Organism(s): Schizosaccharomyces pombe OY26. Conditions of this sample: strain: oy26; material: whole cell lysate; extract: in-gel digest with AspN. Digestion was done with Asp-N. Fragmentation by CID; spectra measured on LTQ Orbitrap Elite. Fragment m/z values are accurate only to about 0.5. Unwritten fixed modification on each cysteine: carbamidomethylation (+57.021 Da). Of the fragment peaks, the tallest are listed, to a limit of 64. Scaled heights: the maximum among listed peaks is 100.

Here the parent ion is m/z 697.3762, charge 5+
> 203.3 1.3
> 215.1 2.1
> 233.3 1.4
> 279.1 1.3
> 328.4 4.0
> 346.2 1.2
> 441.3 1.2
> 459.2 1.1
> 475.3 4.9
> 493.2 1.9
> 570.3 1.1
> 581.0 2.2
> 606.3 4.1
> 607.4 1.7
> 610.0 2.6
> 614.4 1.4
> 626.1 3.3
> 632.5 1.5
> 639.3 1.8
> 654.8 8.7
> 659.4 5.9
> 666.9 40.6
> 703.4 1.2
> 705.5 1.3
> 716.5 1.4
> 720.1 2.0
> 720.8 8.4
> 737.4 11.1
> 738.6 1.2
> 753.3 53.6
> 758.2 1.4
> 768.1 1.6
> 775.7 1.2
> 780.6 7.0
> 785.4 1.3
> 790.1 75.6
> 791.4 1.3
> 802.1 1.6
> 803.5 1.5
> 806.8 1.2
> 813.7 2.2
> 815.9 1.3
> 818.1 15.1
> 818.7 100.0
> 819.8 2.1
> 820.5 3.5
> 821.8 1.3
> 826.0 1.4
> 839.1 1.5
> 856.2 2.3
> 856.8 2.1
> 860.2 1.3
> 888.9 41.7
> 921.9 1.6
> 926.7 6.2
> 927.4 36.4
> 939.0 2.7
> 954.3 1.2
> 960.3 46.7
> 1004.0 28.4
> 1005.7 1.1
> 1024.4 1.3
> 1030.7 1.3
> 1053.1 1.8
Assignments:
* 626.1 = y16^3+
* 659.4 = y17^3+ +V
* 737.4 = y19^3+ +YA
* 818.7 = y21^3+ +DE
* 856.2 = y22^3+ +I
* 888.9 = y23^3+ +P
* 960.3 = y25^3+ +VD
* 215.1 = b2 +DV
* 328.4 = b3 +L
* 606.3 = b5 +FM
* 820.5 = b7 +VD
* 926.7 = y8-NH3
* 1004.0 = y26^3+ or b26^3+
* 607.4 = b5 isotope
Candidate: DVLFMVDPIDEYAVTQLKEFEGKKLVNITK
Confidence: secure, 99%
Elemental formula: C160H256N36O48S
Precursor error: +0.8 ppm
Intensity explained: 46%
Protein match: Heat shock protein 90 homolog (swo1, P41887)
Position in protein: 492-521
Organism: Schizosaccharomyces pombe
Measured neutral mass: 3481.845 Da
Residues whose order the peaks leave open: D1-V2, F4-M5, V6-D7, D10-E11, Y12-A13, T15-K30